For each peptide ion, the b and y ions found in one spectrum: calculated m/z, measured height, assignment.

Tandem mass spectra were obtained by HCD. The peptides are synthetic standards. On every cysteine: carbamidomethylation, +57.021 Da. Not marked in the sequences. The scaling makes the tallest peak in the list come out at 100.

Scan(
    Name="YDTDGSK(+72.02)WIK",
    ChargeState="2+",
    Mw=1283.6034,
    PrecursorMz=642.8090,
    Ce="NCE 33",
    mz_array=[147.113, 260.197, 279.098, 380.145, 395.727, 446.276, 495.172, 503.764, 552.194, 646.392, 733.424, 790.446, 905.473, 1006.520, 1025.421, 1121.547, 1138.505],
    intensity_array=[37, 19, 84, 7, 1, 36, 2, 1, 1, 18, 15, 90, 62, 100, 1, 65, 1],
    annotation=["y1", "y2", "b2", "b3", "y6(2+)", "y3", "b4", "y8(2+)", "b5", "y4", "y5", "y6", "y7", "y8", "b8", "y9", "b9"]
)

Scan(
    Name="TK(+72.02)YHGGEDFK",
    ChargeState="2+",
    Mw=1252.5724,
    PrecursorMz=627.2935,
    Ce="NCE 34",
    mz_array=[147.113, 294.181, 330.161, 409.208, 538.251, 595.272, 602.293, 652.294],
    intensity_array=[19, 61, 2, 27, 7, 22, 6, 100],
    annotation=["y1", "y2", "b5(2+)", "y3", "y4", "y5", "b4", "y6"]
)

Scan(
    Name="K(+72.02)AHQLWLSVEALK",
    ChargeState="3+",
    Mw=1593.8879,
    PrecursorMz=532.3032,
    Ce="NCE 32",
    mz_array=[147.113, 166.121, 260.197, 269.143, 325.685, 331.234, 409.219, 418.724, 460.277, 473.274, 518.782, 537.278, 559.345, 568.317, 646.377, 650.362, 759.461, 836.441, 945.540, 1036.557],
    intensity_array=[62, 1, 17, 15, 4, 24, 17, 11, 30, 2, 3, 32, 20, 1, 100, 75, 33, 32, 4, 1],
    annotation=["y1", "y3(2+)", "y2", "b4(2+)", "b5(2+)", "y3", "b3", "b6(2+)", "y4", "y8(2+)", "b8(2+)", "b4", "y5", "b9(2+)", "y6", "b5", "y7", "b6", "y8", "b8"]
)

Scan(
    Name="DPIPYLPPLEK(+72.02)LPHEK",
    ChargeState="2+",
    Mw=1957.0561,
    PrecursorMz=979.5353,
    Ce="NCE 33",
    mz_array=[147.113, 213.087, 276.155, 326.171, 413.214, 423.224, 510.267, 581.827, 586.287, 623.351, 630.353, 686.895, 699.371, 773.432, 816.953, 823.467, 952.510, 1065.594, 1162.647, 1259.699, 1372.783, 1535.847, 1632.900, 1745.984],
    intensity_array=[2, 15, 2, 12, 3, 5, 25, 5, 7, 4, 50, 1, 6, 1, 3, 6, 3, 3, 15, 100, 6, 2, 19, 1],
    annotation=["y1", "b2", "y2", "b3", "y3", "b4", "y4", "y9(2+)", "b5", "y5", "y10(2+)", "y11(2+)", "b6", "b13(2+)", "y13(2+)", "y6", "y7", "y8", "y9", "y10", "y11", "y12", "y13", "y14"]
)